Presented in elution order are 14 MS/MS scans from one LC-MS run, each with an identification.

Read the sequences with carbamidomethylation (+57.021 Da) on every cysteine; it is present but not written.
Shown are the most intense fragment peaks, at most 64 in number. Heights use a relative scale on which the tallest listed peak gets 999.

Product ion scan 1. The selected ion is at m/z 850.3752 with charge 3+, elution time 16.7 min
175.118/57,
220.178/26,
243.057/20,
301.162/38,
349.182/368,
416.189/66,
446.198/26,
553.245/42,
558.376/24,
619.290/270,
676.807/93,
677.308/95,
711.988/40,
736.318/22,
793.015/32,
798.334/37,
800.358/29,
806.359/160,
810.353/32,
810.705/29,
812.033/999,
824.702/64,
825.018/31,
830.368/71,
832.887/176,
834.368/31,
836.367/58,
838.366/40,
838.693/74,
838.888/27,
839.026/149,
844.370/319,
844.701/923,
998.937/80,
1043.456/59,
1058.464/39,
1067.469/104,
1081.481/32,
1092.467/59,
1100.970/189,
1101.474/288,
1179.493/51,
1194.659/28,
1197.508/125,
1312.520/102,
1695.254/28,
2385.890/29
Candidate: DGSRHPGSHHEDRAGHGHSADSSR, high, 90%
Modifications: none; Formula: C99H149N43O38; Intensity explained: 79%; Bonds covered: 9 of 23; Taxon: Homo sapiens; Observed mass: 2548.104 Da
What each peak is: y1 at 175.118 | y3 at 349.182 | y11 at 1081.481 | y12^2 at 619.290 | y13^2 at 676.807 | y19^2 at 998.937 | y20^2 at 1067.469 | y23^3 at 812.033 | b4 at 416.189 | b5 at 553.245 | b11 at 1197.508 | b12 at 1312.520 | b20^2 at 1043.456 | b21^2 at 1100.970 | y4-H2O at 446.198 | y8-H2O at 798.334 | y20-H2O^2 at 1058.464 | b11-H2O at 1179.493 | b21-NH3^2 at 1092.467 | prec-H2O^3 at 844.370 | prec-NH3^3 at 844.701 | int GSR at 301.162 | y13^2 13C at 677.308 | b21^2 13C at 1101.474

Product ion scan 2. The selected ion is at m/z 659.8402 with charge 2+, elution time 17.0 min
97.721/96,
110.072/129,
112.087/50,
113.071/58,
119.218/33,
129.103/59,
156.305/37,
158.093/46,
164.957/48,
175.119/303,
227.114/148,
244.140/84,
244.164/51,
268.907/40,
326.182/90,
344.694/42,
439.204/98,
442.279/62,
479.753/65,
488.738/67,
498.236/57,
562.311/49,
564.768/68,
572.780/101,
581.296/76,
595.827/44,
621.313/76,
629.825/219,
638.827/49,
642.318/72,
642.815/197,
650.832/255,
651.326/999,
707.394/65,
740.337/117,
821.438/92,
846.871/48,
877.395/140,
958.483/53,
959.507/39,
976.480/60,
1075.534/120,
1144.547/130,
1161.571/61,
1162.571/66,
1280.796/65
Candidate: SRVVHQNHGER, very high, 99%
Modifications: none; Formula: C53H87N23O17; Intensity explained: 69%; Bonds covered: 8 of 10; Taxon: Homo sapiens; Observed mass: 1317.666 Da
What each peak is: y1 at 175.119 | y4 at 498.236 | y6 at 740.337 | y7 at 877.395 | y7^2 at 439.204 | y8 at 976.480 | y8^2 at 488.738 | y9 at 1075.534 | b2 at 244.140 | b4 at 442.279 | b6 at 707.394 | b7 at 821.438 | b8 at 958.483 | b8^2 at 479.753 | b10 at 1144.547 | b10^2 at 572.780 | y1-NH3 at 158.093 | b2-NH3 at 227.114 | b3-NH3 at 326.182 | b5-NH3 at 562.311 | prec-H2O^2 at 650.832 | prec-NH3^2 at 651.326 | H immonium at 110.072 | R-NH3 immonium at 112.087

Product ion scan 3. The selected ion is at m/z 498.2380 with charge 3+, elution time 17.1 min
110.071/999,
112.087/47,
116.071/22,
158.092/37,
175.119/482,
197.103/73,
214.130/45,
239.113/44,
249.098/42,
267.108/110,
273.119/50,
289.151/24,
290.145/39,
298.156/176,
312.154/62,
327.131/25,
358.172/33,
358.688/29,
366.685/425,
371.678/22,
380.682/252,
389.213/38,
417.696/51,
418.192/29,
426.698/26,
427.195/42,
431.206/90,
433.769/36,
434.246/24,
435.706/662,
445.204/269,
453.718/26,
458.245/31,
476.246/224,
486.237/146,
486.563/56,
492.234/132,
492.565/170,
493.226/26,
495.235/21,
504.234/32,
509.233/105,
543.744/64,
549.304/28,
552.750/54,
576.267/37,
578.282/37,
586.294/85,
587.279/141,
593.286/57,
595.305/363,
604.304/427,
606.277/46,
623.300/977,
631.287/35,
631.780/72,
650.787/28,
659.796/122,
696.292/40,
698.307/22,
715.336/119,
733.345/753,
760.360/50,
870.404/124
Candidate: GRQGSHHEQSVDR, very high, 99%
Modifications: none; Formula: C58H93N25O22; Intensity explained: 86%; Bonds covered: 10 of 12; Taxon: Homo sapiens; Observed mass: 1491.692 Da
What each peak is: y1 at 175.119 | y2 at 290.145 | y3 at 389.213 | y4 at 476.246 | y5 at 604.304 | y6 at 733.345 | y7 at 870.404 | y7^2 at 435.706 | y8^2 at 504.234 | y10^2 at 576.267 | b2 at 214.130 | b5 at 486.237 | b6 at 623.300 | b6^2 at 312.154 | b7 at 760.360 | b7^2 at 380.682 | b8^2 at 445.204 | b9^2 at 509.233 | b10^2 at 552.750 | b12^2 at 659.796 | y1-NH3 at 158.092 | y2-NH3 at 273.119 | y5-H2O at 586.294 | y5-NH3 at 587.279 | y6-H2O at 715.336 | y6-H2O^2 at 358.172 | y7-H2O^2 at 426.698 | y7-NH3^2 at 427.195 | y8-H2O^2 at 495.235 | y11-H2O^2 at 631.287 | y11-NH3^2 at 631.780 | b2-NH3 at 197.103 | b6-NH3 at 606.277 | b7-H2O^2 at 371.678 | b10-H2O^2 at 543.744 | b12-H2O^2 at 650.787 | a5 at 458.245 | a6 at 595.305 | prec-H2O^3 at 492.234 | prec-NH3^3 at 492.565 | int HE-CO at 239.113 | int HE-H2O at 249.098 | int HE at 267.108 | H immonium at 110.071 | R-NH3 immonium at 112.087

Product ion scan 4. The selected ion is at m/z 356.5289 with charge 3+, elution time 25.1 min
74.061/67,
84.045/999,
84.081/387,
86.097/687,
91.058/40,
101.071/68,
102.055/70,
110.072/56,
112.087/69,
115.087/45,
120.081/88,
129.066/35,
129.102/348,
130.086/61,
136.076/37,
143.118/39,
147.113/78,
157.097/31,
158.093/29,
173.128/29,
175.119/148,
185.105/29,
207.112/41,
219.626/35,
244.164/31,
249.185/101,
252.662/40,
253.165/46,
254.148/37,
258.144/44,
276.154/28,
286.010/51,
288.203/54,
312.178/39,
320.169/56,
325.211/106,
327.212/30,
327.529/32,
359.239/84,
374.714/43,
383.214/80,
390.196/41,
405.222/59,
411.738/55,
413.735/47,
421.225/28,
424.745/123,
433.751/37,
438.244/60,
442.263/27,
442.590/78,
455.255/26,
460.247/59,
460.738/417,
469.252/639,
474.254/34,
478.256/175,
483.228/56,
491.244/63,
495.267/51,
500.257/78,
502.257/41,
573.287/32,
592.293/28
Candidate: IKSFTTNEK, very high, 98%
Modifications: none; Formula: C47H78N12O16; Intensity explained: 45%; Bonds covered: 5 of 8; Taxon: Homo sapiens; Observed mass: 1066.565 Da
What each peak is: y1 at 147.113 | y1^2 at 74.061 | y2 at 276.154 | y3 at 390.196 | y4 at 491.244 | y5 at 592.293 | y1-H2O at 129.102 | y1-NH3 at 130.086 | y2-H2O at 258.144 | E-H2O immonium at 84.045 | K-NH3 immonium at 84.081 | L/I immonium at 86.097 | E immonium at 102.055 | F immonium at 120.081

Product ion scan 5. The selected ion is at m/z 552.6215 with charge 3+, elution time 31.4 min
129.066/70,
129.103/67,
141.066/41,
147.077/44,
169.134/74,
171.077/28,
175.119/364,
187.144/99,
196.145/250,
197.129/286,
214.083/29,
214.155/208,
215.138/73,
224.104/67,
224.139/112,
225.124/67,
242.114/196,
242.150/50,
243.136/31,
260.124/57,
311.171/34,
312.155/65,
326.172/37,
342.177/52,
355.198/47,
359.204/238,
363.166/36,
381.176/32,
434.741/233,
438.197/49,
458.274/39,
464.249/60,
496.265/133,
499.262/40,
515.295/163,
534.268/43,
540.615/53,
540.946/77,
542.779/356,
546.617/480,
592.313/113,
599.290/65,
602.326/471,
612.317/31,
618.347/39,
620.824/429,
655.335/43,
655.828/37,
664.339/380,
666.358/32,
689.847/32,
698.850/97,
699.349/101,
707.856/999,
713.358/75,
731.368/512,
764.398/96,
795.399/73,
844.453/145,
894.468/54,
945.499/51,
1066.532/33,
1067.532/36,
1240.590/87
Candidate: QLSSGVSEIRHTADR, very high, 99%
Modifications: none; Formula: C67H114N24O25; Intensity explained: 54%; Bonds covered: 10 of 14; Taxon: Homo sapiens; Observed mass: 1654.843 Da
What each peak is: y1 at 175.119 | y5 at 599.290 | y7^2 at 434.741 | y8^2 at 499.262 | y9^2 at 542.779 | y10^2 at 592.313 | y11^2 at 620.824 | y12^2 at 664.339 | y13^2 at 707.856 | y14^2 at 764.398 | b2 at 242.150 | y9-H2O at 1066.532 | y9-NH3 at 1067.532 | y9-NH3^2 at 534.268 | y12-H2O^2 at 655.335 | y12-NH3^2 at 655.828 | y13-H2O^2 at 698.850 | y13-NH3^2 at 699.349 | b2-H2O at 224.139 | b2-NH3 at 225.124 | b3-H2O at 311.171 | b3-NH3 at 312.155 | a2 at 214.155 | prec-H2O^3 at 546.617 | int EI-CO at 215.138 | int EI at 243.136

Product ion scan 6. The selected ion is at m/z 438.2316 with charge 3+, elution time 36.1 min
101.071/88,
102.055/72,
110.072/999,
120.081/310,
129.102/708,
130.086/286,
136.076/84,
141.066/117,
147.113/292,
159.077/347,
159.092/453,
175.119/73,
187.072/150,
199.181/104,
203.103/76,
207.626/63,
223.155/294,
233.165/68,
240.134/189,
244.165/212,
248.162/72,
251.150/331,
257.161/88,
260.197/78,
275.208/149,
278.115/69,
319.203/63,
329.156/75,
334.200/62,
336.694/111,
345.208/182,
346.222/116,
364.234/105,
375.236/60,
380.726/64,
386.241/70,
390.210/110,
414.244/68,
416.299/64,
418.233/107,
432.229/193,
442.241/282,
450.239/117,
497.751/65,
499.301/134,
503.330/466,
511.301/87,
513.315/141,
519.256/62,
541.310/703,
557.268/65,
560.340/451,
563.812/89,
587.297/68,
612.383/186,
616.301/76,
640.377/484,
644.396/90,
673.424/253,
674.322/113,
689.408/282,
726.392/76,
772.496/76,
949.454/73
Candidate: HLLFQSHMATK, very high, 99%
Modifications: none; Formula: C59H93N17O15S; Intensity explained: 39%; Bonds covered: 9 of 10; Taxon: Homo sapiens; Observed mass: 1311.673 Da
What each peak is: y1 at 147.113 | y2 at 248.162 | y3 at 319.203 | y4 at 450.239 | y5 at 587.297 | y6 at 674.322 | y8 at 949.454 | b2 at 251.150 | b3 at 364.234 | b4 at 511.301 | b6 at 726.392 | b7^2 at 432.229 | b8^2 at 497.751 | y1-H2O at 129.102 | y1-NH3 at 130.086 | y6-NH3^2 at 329.156 | b3-H2O at 346.222 | a2 at 223.155 | Q immonium at 101.071 | H immonium at 110.072 | F immonium at 120.081

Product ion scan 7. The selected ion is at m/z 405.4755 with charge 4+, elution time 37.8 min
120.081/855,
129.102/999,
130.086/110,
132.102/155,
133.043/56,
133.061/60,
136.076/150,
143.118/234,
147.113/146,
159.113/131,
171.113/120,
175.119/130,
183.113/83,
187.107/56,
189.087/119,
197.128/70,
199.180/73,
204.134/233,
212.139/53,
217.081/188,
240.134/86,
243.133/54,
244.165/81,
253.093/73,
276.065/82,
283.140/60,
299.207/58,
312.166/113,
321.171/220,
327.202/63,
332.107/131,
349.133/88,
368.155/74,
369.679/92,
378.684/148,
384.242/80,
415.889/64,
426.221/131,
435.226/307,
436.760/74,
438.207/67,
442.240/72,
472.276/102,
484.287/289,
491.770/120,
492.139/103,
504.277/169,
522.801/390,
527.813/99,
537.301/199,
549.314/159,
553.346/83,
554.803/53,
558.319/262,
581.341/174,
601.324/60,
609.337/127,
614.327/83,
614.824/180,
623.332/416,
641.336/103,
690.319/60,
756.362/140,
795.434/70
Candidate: KAVEKPPQTEHIEL, high, 90%
Modifications: none; Formula: C72H119N19O23; Intensity explained: 12%; Bonds covered: 5 of 13; Taxon: Homo sapiens; Observed mass: 1617.873 Da
What each peak is: y1 at 132.102 | b3 at 299.207 | b6^2 at 327.202 | b10^2 at 554.803 | b11^2 at 623.332 | b11^3 at 415.889 | y2-H2O at 243.133 | b2-NH3 at 183.113 | b11-H2O^2 at 614.327 | b11-NH3^2 at 614.824
Likely co-fragmented peptide: SEDCFILDHGKDGK [z=4] - y1 at 147.113 | y2 at 204.134 | b2 at 217.081 | b3 at 332.107 | b4 at 492.139 | y5 at 504.277 | y6 at 641.336 | y7 at 756.362

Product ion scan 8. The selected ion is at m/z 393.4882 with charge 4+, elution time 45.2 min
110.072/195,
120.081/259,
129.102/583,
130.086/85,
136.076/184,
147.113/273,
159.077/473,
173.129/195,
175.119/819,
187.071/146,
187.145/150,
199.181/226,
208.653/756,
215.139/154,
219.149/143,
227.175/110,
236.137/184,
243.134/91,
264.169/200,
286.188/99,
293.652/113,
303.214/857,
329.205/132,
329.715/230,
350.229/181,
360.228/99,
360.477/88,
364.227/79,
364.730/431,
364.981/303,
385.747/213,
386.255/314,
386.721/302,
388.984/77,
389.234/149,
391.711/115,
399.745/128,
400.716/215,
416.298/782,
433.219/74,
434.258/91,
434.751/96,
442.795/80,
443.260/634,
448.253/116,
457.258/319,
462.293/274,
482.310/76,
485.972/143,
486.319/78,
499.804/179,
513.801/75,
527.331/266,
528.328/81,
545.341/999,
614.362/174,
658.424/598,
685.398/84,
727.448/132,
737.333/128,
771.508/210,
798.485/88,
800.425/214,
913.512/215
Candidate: KLPFQAVTAQLAGVK, high, 90%
Modifications: none; Formula: C73H123N19O19; Intensity explained: 16%; Bonds covered: 4 of 14; Taxon: Homo sapiens; Observed mass: 1569.924 Da
What each peak is: y1 at 147.113 | b5 at 614.362 | b6 at 685.398 | b8^2 at 443.260 | y1-H2O at 129.102 | y1-NH3 at 130.086 | b8-H2O^2 at 434.258 | b8-NH3^2 at 434.751 | prec-H2O^4 at 388.984 | prec-NH3^4 at 389.234 | F immonium at 120.081

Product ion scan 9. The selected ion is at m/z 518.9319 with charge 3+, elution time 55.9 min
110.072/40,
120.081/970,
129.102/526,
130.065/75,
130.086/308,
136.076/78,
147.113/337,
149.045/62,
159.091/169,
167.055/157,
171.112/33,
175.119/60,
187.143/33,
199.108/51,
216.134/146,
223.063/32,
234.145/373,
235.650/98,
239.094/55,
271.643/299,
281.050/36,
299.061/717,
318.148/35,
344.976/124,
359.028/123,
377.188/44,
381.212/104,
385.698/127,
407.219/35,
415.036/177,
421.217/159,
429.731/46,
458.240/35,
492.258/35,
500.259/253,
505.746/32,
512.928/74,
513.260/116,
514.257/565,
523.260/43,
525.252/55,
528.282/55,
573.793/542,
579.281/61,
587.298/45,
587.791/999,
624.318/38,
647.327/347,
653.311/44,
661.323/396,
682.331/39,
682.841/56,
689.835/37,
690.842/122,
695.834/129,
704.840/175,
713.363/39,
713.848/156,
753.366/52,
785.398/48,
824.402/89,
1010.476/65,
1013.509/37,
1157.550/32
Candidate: NRRDVEAWFFSK, very high, 99%
Modifications: none; Formula: C71H103N21O19; Intensity explained: 63%; Bonds covered: 7 of 11; Taxon: Homo sapiens; Observed mass: 1553.774 Da
What each peak is: y1 at 147.113 | y2 at 234.145 | y3 at 381.212 | y4 at 528.282 | y6 at 785.398 | y8 at 1013.509 | b4^2 at 271.643 | b6^2 at 385.698 | b7^2 at 421.217 | b8^2 at 514.257 | b9^2 at 587.791 | b10^2 at 661.323 | b11^2 at 704.840 | y1-H2O at 129.102 | y1-NH3 at 130.086 | y2-H2O at 216.134 | b4-NH3 at 525.252 | b5-NH3 at 624.318 | b6-NH3 at 753.366 | b6-NH3^2 at 377.188 | b7-NH3 at 824.402 | b8-NH3 at 1010.476 | b8-NH3^2 at 505.746 | b9-NH3 at 1157.550 | b9-NH3^2 at 579.281 | b11-H2O^2 at 695.834 | prec-H2O^3 at 512.928 | prec-NH3^3 at 513.260 | F immonium at 120.081 | W immonium at 159.091

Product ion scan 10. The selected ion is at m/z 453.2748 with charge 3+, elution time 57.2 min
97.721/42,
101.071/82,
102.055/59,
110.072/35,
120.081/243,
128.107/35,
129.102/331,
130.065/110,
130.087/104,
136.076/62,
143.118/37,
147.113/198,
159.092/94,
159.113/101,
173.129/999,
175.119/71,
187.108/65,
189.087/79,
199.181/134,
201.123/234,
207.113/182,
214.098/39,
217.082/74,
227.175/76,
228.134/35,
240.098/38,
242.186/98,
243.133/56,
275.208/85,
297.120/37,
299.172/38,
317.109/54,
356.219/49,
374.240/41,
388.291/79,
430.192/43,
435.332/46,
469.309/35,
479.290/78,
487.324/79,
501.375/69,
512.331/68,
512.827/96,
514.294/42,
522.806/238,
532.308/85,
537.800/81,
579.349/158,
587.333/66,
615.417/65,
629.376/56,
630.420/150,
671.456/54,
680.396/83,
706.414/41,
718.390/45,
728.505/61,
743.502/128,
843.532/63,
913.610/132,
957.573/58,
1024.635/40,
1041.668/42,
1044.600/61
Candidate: SLLSNDLKLNLK, very high, 99%
Modifications: none; Formula: C60H108N16O19; Intensity explained: 47%; Bonds covered: 9 of 11; Taxon: Homo sapiens; Observed mass: 1356.803 Da
What each peak is: y1 at 147.113 | y3 at 374.240 | y4 at 487.324 | y5 at 615.417 | y6 at 728.505 | y7 at 843.532 | y8 at 957.573 | y8^2 at 479.290 | y9 at 1044.600 | y9^2 at 522.806 | y10^2 at 579.349 | b2 at 201.123 | y1-H2O at 129.102 | y1-NH3 at 130.087 | y2-H2O at 242.186 | y9-NH3^2 at 514.294 | a2 at 173.129 | int SND at 317.109 | int LSND at 430.192

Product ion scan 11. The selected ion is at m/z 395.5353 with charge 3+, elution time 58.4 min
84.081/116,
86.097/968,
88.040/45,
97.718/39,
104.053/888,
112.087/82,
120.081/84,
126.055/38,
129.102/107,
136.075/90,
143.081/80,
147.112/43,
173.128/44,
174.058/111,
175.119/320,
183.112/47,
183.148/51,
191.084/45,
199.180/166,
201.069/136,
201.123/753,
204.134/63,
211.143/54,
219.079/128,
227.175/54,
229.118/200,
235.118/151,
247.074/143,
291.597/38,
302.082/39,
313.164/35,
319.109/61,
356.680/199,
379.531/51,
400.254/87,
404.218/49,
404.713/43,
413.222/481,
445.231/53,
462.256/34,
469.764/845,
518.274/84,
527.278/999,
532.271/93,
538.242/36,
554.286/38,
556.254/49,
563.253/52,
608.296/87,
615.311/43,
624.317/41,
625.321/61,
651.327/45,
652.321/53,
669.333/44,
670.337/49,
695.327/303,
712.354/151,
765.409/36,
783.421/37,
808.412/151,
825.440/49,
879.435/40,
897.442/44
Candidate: MDILSYMRR, very high, 99%
Modifications: none; Formula: C50H85N15O14S2; Intensity explained: 79%; Bonds covered: 7 of 8; Taxon: Homo sapiens; Observed mass: 1183.584 Da
What each peak is: y1 at 175.119 | y3 at 462.256 | y4 at 625.321 | y4^2 at 313.164 | y5 at 712.354 | y5^2 at 356.680 | y6 at 825.440 | y6^2 at 413.222 | y7^2 at 469.764 | y8^2 at 527.278 | b2 at 247.074 | y3-NH3 at 445.231 | y4-NH3 at 608.296 | y5-NH3 at 695.327 | y6-NH3 at 808.412 | y6-H2O^2 at 404.218 | y6-NH3^2 at 404.713 | y8-H2O^2 at 518.274 | a2 at 219.079 | int LS-CO at 173.128 | int LS-H2O at 183.112 | int IL-CO at 199.180 | int LS at 201.123 | int IL at 227.175 | int DI at 229.118 | int SYMR at 538.242 | L/I immonium at 86.097 | D immonium at 88.040 | M immonium at 104.053 | R-NH3 immonium at 112.087 | Y immonium at 136.075

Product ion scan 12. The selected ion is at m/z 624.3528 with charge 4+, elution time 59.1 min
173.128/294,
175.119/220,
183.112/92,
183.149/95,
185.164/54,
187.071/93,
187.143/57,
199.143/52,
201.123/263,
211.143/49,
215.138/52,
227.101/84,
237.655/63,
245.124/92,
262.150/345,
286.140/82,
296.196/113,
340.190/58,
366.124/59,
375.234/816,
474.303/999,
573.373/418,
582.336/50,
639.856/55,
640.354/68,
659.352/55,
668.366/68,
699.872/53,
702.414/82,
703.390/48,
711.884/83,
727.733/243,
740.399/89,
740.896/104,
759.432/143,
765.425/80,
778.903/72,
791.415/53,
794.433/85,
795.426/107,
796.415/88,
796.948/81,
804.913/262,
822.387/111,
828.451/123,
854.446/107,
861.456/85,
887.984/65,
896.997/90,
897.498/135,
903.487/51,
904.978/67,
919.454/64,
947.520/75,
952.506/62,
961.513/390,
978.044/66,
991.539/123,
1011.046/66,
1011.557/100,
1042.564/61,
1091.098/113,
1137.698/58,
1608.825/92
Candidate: ISLPESLKRIPIEDGSGEVVLSR, very high, 99%
Modifications: none; Formula: C109H188N30O36; Intensity explained: 71%; Bonds covered: 14 of 22; Taxon: Homo sapiens; Observed mass: 2493.382 Da
What each peak is: y1 at 175.119 | y2 at 262.150 | y3 at 375.234 | y4 at 474.303 | y4^2 at 237.655 | y5 at 573.373 | y6 at 702.414 | y7 at 759.432 | y9 at 903.487 | y18^2 at 978.044 | y19^2 at 1042.564 | y20^2 at 1091.098 | y20^3 at 727.733 | y21^3 at 765.425 | y22^3 at 794.433 | b2 at 201.123 | b10 at 1137.698 | b17^2 at 896.997 | b18^2 at 961.513 | b19^2 at 1011.046 | y2-NH3 at 245.124 | y8-H2O at 828.451 | b2-H2O at 183.112 | b3-H2O at 296.196 | b17-H2O^2 at 887.984 | b18-H2O^2 at 952.506 | a2 at 173.128 | int LP-CO at 183.149 | int GE at 187.071 | int VV at 199.143 | int LP at 211.143 | int PE at 227.101 | int GEV at 286.140 | b17^2 13C at 897.498

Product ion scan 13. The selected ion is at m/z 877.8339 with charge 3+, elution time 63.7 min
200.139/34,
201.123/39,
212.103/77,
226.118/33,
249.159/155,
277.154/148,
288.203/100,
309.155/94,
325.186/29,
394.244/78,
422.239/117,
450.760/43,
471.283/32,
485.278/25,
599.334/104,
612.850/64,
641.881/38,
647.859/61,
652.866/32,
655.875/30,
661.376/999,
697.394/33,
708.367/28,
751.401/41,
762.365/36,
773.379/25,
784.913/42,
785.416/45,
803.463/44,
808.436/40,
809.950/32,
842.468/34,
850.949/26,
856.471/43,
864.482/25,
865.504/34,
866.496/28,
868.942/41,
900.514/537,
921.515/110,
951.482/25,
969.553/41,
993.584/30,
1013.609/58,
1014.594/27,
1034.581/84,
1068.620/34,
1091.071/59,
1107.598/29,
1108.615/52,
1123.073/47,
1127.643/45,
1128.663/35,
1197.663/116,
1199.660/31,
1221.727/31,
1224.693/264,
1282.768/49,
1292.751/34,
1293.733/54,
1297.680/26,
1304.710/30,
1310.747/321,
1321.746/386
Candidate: LYISKNHLVEIPPNLPSSLVELR, very high, 99%
Modifications: none; Formula: C121H199N31O34; Intensity explained: 73%; Bonds covered: 12 of 22; Taxon: Homo sapiens; Observed mass: 2630.480 Da
What each peak is: y2 at 288.203 | y7 at 803.463 | y8 at 900.514 | y8^2 at 450.760 | y10 at 1127.643 | y11 at 1224.693 | y11^2 at 612.850 | y12 at 1321.746 | y12^2 at 661.376 | b2 at 277.154 | b7 at 856.471 | b8 at 969.553 | b8^2 at 485.278 | b9 at 1068.620 | b10 at 1197.663 | b10^2 at 599.334 | b11 at 1310.747 | b11^2 at 655.875 | b14^2 at 809.950 | b15^2 at 866.496 | y12-NH3 at 1304.710 | y12-NH3^2 at 652.866 | a2 at 249.159 | int IS at 201.123 | int PN at 212.103 | int PPN at 309.155 | int PNL at 325.186 | int IPPN at 422.239

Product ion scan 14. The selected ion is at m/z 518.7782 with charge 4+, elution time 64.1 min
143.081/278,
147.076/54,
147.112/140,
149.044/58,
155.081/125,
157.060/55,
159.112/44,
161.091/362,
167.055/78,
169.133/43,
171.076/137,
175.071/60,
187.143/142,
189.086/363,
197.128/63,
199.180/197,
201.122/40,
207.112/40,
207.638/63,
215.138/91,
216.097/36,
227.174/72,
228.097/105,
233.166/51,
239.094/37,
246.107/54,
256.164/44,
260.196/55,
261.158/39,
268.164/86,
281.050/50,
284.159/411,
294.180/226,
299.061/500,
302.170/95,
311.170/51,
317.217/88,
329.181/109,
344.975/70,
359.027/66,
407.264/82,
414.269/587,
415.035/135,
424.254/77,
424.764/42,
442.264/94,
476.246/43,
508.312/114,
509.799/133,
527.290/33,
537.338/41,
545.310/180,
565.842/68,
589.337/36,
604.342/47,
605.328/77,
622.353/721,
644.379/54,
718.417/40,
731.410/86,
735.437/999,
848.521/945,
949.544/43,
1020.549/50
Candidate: SSAYKWKETLFSVMPGLK, very high, 99%
Modifications: none; Formula: C97H150N22O26S; Intensity explained: 17%; Bonds covered: 9 of 17; Taxon: Homo sapiens; Observed mass: 2071.084 Da
What each peak is: y1 at 147.112 | y2 at 260.196 | y3 at 317.217 | y3^2 at 159.112 | y4 at 414.269 | y4^2 at 207.638 | y5 at 545.310 | y6 at 644.379 | y7 at 731.410 | b2 at 175.071 | b3 at 246.107 | b2-H2O at 157.060 | b3-H2O at 228.097 | a2 at 147.076

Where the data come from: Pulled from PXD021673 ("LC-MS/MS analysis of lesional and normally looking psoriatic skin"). The specimen is from Homo sapiens. Recorded for this sample: material: healthy skin; clinical group: healthy volunteer. Digest: trypsin. MS instrument: Q Exactive | fragmentation: HCD.